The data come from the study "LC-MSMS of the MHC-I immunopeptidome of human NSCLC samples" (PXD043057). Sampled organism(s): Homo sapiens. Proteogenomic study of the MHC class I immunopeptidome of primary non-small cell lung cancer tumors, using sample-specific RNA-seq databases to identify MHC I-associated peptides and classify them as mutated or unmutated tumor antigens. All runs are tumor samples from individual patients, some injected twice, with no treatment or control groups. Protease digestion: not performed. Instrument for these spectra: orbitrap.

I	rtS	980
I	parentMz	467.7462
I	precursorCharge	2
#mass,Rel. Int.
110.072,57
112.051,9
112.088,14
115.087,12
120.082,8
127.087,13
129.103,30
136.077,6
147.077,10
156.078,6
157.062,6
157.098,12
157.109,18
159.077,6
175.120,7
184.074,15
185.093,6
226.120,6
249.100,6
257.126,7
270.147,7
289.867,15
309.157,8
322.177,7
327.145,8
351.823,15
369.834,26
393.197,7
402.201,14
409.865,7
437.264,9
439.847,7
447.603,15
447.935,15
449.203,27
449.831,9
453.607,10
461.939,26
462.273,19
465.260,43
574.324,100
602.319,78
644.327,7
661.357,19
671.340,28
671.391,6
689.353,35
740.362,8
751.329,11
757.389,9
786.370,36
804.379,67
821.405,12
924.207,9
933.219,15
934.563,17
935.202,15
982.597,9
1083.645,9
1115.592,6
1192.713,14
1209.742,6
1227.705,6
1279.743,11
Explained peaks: 465.260 [b5], 602.319 [b6 +H], 689.353 [b7 +S], 402.201 [b8²⁺ +N], 671.340 [b7-H2O], 786.370 [b8-NH3], 393.197 [b8-H2O²⁺], 437.264 [a5], 574.324 [a6], 661.357 [a7], 309.157 [PPGG internal], 110.072 [imm. H], 112.088 [imm. R-NH3]
Peptide call: RPPGGHSNL
Conf.: near certain
Runners-up: nothing close
Modifications: none | Monoisotopic mass: 933.4781 Da | Precursor error: -0.2 ppm | Intensity explained: 41% | Backbone bonds with an ion: 4 of 8 | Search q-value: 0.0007 | Source protein: Scm-like with four MBT domains protein 1 (SFMBT1, Q9UHJ3) | Position in protein: 649-657 | Species: Homo sapiens | Neutral mass: 933.478 Da | Residues the ladder does not order: R1-G5